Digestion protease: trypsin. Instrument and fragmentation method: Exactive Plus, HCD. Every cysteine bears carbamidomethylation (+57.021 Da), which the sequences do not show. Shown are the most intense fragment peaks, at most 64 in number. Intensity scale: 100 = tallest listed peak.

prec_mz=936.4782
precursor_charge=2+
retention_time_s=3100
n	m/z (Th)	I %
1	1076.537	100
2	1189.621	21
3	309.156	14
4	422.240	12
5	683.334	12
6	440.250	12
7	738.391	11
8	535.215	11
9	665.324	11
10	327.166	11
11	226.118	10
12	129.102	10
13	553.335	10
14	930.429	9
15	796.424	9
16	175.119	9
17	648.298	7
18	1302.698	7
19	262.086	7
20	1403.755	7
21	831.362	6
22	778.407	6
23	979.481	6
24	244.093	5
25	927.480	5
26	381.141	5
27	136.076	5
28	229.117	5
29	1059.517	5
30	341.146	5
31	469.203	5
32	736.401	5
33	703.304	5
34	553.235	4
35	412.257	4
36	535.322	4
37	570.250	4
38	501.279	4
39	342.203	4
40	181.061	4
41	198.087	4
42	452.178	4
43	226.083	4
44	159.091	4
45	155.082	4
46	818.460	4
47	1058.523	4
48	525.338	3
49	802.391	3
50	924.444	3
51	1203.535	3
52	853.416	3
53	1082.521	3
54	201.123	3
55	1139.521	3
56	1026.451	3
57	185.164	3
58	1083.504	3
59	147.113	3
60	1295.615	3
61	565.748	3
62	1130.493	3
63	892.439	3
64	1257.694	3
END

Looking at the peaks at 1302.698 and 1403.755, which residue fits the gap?
Here the gap is 101.057, a match for threonine (T) with its residue mass of 101.048.

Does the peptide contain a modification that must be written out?
No modification to report.

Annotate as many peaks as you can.
147.113 y1; 736.401 y6; 979.481 y9; 1076.537 y10; 1189.621 y11; 1302.698 y12; 1403.755 y13; 244.093 b2; 341.146 b3; 469.203 b5; 570.250 b6; 683.334 b7; 796.424 b8; 129.102 y1-18; 1058.523 y10-18; 1059.517 y10-17; 226.083 b2-18; 381.141 b4-17; 452.178 b5-17; 665.324 b7-18; 778.407 b8-18; 927.480 precursor-18^2; 155.082 int(PG); 226.118 int(PGA); 327.166 int(PGAT); 440.250 int(PGATI); 553.335 int(PGATII)

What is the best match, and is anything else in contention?
  QDPGATIIPGGESFQQVK (confidence 99%)

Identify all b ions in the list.
b2, b3, b5, b6, b7 and b8.

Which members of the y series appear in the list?
y1, y6, y9, y10, y11, y12 and y13.